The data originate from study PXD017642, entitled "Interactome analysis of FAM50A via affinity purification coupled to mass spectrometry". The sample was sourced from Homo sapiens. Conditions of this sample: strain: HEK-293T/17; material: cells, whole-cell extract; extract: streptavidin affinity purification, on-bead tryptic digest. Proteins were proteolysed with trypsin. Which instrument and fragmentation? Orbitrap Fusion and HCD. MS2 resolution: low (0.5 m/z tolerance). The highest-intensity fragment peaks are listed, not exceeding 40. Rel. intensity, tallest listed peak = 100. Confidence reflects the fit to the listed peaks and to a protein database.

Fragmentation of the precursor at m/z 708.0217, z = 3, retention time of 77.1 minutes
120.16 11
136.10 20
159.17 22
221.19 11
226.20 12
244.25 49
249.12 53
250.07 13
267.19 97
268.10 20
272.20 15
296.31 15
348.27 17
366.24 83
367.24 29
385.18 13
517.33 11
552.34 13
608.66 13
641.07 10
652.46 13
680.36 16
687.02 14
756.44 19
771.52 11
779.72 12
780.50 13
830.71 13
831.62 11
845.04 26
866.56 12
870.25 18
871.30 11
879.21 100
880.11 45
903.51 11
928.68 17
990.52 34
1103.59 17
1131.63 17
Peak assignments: 136.10 = Imm-Y, 159.17 = Imm-W, 226.20 = y2-H2O, 244.25 = y2, 249.12 = b2-H2O, 267.19 = b2, 348.27 = b3-H2O, 366.24 = b3, 367.24 = b3 isotope, 517.33 = y4, 680.36 = y5, 687.02 = y11^2, 830.71 = y13^2, 879.21 = y14^2, 928.68 = y15^2, 1131.63 = y9
ID: EHVPTWLQNTHVYSWPK, 0.99
Modified residues: none
Chemical formula: C100H140N26O26
Precursor error: +0.0 ppm
Matched intensity: 60%
Backbone bonds with an ion: 8 of 16
Protein: E3 ubiquitin ligase TRAF3IP2 (TRAF3IP2, O43734)
Position in protein: 527-543
Taxon: Homo sapiens